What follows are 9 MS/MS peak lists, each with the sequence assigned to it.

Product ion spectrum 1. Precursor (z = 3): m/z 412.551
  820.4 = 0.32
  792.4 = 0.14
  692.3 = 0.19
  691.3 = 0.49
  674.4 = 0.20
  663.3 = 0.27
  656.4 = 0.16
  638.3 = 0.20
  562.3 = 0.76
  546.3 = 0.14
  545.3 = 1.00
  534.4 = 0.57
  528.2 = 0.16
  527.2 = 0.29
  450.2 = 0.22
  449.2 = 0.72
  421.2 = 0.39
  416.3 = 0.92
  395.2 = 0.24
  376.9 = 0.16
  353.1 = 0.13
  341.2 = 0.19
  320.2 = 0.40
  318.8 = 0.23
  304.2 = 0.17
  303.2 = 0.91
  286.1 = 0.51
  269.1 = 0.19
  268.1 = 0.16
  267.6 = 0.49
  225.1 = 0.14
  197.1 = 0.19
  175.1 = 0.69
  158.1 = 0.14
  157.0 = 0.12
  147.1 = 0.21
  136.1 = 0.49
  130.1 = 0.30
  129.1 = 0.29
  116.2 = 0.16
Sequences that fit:
  YRELEELQR (confidence 99%)
PTMs: none | Matched intensity: 61% | Precursor neutral mass: 1234.631 Da
Fragment matches: {"imm Y": 136.1, "y1-NH3": 158.1, "y1": 175.1, "b3++": 225.1, "y2": 303.2, "b2": 320.2, "y3": 416.3, "a3": 421.2, "b3": 449.2, "b3 M+1": 450.2, "y4": 545.3, "y4 M+1": 546.3, "b4": 562.3, "y5-H2O": 656.4, "y5": 674.4, "b5": 691.3, "b5 M+1": 692.3, "b6": 820.4}

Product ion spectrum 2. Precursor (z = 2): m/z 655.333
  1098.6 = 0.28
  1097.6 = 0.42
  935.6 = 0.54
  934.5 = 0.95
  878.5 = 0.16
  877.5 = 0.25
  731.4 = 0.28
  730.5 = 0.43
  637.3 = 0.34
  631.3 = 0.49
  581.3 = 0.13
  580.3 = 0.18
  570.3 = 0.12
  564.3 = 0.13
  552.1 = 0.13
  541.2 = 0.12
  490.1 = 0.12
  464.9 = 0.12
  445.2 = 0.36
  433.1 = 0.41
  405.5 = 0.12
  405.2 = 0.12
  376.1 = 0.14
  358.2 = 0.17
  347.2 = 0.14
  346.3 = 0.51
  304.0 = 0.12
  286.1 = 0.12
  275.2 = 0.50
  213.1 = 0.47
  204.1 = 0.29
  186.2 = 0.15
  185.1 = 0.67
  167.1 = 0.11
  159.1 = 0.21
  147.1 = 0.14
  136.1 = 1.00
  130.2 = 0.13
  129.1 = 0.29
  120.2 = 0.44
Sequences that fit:
  DPYGFVWVAAGK (confidence 99%)
PTMs: none | Matched intensity: 80% | Precursor neutral mass: 1308.651 Da
Fragment matches: {"imm F": 120.2, "y1-H2O": 129.1, "imm Y": 136.1, "y1": 147.1, "imm W": 159.1, "a2": 185.1, "y2": 204.1, "b2": 213.1, "y3": 275.2, "y4": 346.3, "b3-H2O": 358.2, "b3": 376.1, "a4": 405.2, "b4": 433.1, "y5": 445.2, "b5": 580.3, "y6": 631.3, "y7": 730.5, "y8": 877.5, "y8 M+1": 878.5, "y9": 934.5, "y9 M+1": 935.6, "y10": 1097.6, "y10 M+1": 1098.6}

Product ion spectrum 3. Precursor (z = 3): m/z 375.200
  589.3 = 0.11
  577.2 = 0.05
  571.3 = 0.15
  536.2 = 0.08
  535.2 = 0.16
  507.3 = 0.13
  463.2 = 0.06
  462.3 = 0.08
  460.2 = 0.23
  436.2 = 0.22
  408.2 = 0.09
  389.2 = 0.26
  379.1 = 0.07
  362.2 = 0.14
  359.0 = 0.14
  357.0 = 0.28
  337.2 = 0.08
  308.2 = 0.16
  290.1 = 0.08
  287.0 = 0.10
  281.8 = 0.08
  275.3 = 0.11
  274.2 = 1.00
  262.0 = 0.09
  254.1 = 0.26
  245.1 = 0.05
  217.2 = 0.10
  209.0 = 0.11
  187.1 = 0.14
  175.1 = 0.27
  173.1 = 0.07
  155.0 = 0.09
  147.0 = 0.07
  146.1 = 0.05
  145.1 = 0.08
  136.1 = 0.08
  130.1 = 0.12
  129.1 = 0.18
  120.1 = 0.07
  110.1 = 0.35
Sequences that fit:
  GLHAGVEADVR (confidence 99%)
PTMs: none | Matched intensity: 52% | Precursor neutral mass: 1122.578 Da
Fragment matches: {"imm H": 110.1, "y1": 175.1, "y2": 274.2, "b3-H2O": 290.1, "b3": 308.2, "b4": 379.1, "y3": 389.2, "b5": 436.2, "y4": 460.2, "b6": 535.2, "b6 M+1": 536.2, "y5-H2O": 571.3, "y5": 589.3}

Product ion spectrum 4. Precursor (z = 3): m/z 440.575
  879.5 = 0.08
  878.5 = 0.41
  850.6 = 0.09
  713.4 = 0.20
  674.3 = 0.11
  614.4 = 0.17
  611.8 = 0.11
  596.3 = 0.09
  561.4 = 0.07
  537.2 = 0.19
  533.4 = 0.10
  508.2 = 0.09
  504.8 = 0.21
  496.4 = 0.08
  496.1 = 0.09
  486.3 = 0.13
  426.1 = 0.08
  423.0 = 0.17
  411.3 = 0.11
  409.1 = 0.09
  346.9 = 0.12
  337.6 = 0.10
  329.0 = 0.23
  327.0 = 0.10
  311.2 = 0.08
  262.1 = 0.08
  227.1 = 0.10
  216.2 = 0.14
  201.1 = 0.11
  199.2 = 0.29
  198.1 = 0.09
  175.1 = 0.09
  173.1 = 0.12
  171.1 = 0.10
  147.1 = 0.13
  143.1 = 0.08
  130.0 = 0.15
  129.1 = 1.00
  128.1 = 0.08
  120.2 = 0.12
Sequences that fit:
  SKIIGFHGFADK (confidence 99%)
PTMs: none | Matched intensity: 46% | Precursor neutral mass: 1318.703 Da
Fragment matches: {"imm F": 120.2, "y1-H2O": 129.1, "y1": 147.1, "b2-H2O": 198.1, "b2": 216.2, "y2": 262.1, "b3-H2O": 311.2, "y6++": 337.6, "y7++": 411.3, "y9++": 496.1, "y5": 537.2, "y6": 674.3, "y8": 878.5, "y8 M+1": 879.5}

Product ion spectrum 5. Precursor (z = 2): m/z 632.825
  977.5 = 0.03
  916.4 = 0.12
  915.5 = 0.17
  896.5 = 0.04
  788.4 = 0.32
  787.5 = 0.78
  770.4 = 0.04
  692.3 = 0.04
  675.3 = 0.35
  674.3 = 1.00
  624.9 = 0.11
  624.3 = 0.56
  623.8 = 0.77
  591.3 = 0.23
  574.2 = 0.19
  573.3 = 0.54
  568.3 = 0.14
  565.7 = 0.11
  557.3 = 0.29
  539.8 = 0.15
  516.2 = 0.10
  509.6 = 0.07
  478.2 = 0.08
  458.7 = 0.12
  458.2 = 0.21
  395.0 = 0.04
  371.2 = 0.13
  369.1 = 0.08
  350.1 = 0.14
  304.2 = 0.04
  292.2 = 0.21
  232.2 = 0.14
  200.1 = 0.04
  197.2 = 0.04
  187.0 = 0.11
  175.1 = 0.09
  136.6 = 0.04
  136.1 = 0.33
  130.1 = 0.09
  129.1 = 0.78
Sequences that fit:
  EGYKITGFHGR (confidence 99%)
PTMs: none | Matched intensity: 70% | Precursor neutral mass: 1263.635 Da
Fragment matches: {"imm Y": 136.1, "y1": 175.1, "b2": 187.0, "y2": 232.2, "b3": 350.1, "y3": 369.1, "y8++": 458.2, "b4": 478.2, "y4": 516.2, "y9++": 539.8, "y10++": 568.3, "y5": 573.3, "y5 M+1": 574.2, "b5": 591.3, "precursor-H2O++": 623.8, "y6": 674.3, "y6 M+1": 675.3, "b6": 692.3, "y7-NH3": 770.4, "y7": 787.5, "y7 M+1": 788.4, "b8": 896.5, "y8": 915.5, "y8 M+1": 916.4}

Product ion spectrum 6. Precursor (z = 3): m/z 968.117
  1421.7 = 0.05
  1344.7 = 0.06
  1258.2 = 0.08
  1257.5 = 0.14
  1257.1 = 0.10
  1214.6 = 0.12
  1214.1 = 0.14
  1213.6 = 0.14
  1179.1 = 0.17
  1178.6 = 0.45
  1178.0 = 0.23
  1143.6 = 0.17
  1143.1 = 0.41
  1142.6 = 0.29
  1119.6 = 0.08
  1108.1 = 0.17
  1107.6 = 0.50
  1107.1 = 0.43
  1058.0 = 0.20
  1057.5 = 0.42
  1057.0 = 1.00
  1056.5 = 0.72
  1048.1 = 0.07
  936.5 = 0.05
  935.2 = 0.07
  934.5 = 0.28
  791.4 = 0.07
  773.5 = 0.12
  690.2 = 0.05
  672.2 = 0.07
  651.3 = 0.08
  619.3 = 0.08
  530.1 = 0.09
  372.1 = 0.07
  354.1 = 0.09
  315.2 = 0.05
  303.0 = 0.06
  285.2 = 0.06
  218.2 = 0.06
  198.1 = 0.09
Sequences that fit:
  GSASSSAAATPTSSSGSSGSASGKPSVSSQMAK (confidence 90%)
PTMs: none | Matched intensity: 46% | Precursor neutral mass: 2901.329 Da
Fragment matches: {"b3-H2O": 198.1, "y2": 218.2, "b4-H2O": 285.2, "b4": 303.0, "b5-H2O": 372.1, "b7-H2O": 530.1, "b8": 619.3, "y6": 651.3, "b9": 690.2, "b10-H2O": 773.5, "b10": 791.4, "y9": 934.5, "y23++": 1057.0, "y24++": 1107.1, "y11": 1119.6, "y25++": 1142.6, "y26++": 1178.0, "b29++ or y27++": 1213.6, "y28++": 1257.5, "y15": 1421.7}

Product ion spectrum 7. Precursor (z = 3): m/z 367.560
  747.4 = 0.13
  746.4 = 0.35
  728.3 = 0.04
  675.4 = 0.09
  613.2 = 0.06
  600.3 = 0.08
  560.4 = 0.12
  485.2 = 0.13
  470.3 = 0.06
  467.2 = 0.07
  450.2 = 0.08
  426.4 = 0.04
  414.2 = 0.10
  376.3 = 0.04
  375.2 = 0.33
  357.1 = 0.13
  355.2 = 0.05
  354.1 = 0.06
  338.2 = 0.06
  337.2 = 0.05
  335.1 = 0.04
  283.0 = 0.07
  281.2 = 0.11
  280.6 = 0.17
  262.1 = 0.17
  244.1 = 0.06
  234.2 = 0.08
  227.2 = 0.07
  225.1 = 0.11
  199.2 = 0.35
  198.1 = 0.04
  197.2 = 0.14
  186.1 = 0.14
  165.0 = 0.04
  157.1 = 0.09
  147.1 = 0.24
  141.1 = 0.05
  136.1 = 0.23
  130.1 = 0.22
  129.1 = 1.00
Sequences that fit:
  KLIADGKLDK (confidence 99%)
PTMs: none | Matched intensity: 55% | Precursor neutral mass: 1099.658 Da
Fragment matches: {"y1-H2O": 129.1, "y1": 147.1, "y2": 262.1, "y5++ or b8+++": 280.6, "b3-H2O": 337.2, "y3-H2O": 357.1, "y3": 375.2, "y3 M+1": 376.3, "b4": 426.4, "y4-H2O": 485.2, "y5": 560.4, "y6": 675.4, "y7": 746.4, "y7 M+1": 747.4}

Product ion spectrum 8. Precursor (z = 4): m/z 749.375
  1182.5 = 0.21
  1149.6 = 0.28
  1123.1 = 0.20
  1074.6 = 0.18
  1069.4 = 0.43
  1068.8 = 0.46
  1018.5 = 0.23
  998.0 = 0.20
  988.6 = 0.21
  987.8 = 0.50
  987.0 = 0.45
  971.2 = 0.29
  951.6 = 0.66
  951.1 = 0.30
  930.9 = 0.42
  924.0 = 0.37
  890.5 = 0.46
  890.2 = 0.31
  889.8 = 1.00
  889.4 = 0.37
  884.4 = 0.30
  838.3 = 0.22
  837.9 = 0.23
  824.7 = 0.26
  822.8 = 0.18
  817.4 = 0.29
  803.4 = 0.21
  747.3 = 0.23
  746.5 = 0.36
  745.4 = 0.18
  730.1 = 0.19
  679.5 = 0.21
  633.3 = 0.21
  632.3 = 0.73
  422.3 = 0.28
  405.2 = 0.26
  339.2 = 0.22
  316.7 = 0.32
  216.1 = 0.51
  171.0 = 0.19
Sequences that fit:
  SGALSMTRDETPFSHGQGLYINPIQFK (confidence 90%)
PTMs: none | Matched intensity: 46% | Precursor neutral mass: 2993.471 Da
Fragment matches: {"b3": 216.1, "y5++": 316.7, "y3-NH3": 405.2, "y3": 422.3, "y5": 632.3, "y5 M+1": 633.3, "y6": 746.5, "b16++": 837.9, "y23+++": 889.8, "y16++": 924.0, "y25+++": 951.1, "b19++": 987.0, "b20++": 1068.8, "b11": 1149.6, "b22++": 1182.5}

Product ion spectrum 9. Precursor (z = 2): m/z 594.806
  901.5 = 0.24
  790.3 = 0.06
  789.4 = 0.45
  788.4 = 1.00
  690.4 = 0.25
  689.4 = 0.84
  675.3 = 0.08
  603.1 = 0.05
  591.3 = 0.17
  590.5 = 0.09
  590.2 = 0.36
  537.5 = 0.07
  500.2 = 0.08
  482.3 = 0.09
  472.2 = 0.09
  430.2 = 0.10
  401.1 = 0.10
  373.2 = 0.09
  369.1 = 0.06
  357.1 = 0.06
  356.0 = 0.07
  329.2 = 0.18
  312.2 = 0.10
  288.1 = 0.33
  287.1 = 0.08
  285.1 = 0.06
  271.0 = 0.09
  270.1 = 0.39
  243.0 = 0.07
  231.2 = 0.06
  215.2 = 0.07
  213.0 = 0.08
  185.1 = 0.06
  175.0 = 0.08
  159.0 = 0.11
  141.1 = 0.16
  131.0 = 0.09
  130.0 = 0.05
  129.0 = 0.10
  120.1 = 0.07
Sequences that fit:
  GTEIVVC[+57.0215]TPGR (confidence 99%)
PTMs: carbamidomethylation on C7 | Matched intensity: 78% | Precursor neutral mass: 1187.597 Da
Fragment matches: {"a2": 131.0, "b2-H2O": 141.1, "b2": 159.0, "y1": 175.0, "y2-NH3": 215.2, "b3-H2O": 270.1, "b3": 288.1, "y3-NH3": 312.2, "y3": 329.2, "a4": 373.2, "b4": 401.1, "y4": 430.2, "a5": 472.2, "b5-H2O": 482.3, "b5": 500.2, "y5": 590.2, "y6": 689.4, "y6 M+1": 690.4, "y7": 788.4, "y7 M+1": 789.4, "y8": 901.5}

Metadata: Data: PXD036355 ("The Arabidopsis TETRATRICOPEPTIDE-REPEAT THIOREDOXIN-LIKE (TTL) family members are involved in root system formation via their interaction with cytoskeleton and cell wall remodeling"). Source organism: Arabidopsis thaliana. Protein cleavage by trypsin. MS instrument: Orbitrap Fusion. Fragment m/z values are accurate only to about 0.5.